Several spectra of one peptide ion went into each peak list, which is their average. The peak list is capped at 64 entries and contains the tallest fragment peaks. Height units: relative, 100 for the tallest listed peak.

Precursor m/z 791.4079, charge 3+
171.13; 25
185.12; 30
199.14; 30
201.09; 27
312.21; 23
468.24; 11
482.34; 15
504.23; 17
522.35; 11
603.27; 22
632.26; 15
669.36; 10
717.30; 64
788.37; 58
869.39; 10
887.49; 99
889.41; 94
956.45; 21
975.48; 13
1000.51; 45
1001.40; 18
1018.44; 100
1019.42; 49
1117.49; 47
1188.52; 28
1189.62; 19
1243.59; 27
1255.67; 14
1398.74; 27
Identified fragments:
  171.13 b2
  504.23 b5
  603.27 y5
  632.26 b6
  669.36 b14-H2O 2+ or b14-NH3 2+
  717.30 y6
  788.37 y7
  889.41 y8
  956.45 b10-H2O
  1018.44 y9
  1019.42 y9 iso1
  1117.49 y10
  1188.52 y11
  1189.62 y11 iso1
  1255.67 b13
  1398.74 y13
Best match: GLDFAQAASLPLAVETANEGLER (0.99)
Molecular formula: C103H166N28O36 | Share of listed intensity explained: 63% | Residues the ladder does not order: G1-L2, D3-A5, A7-L10, P11-L12, E19-R23

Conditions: Species of origin: Zea mays. The fragmentation method was HCD. MS2 resolution: low (0.5 m/z tolerance).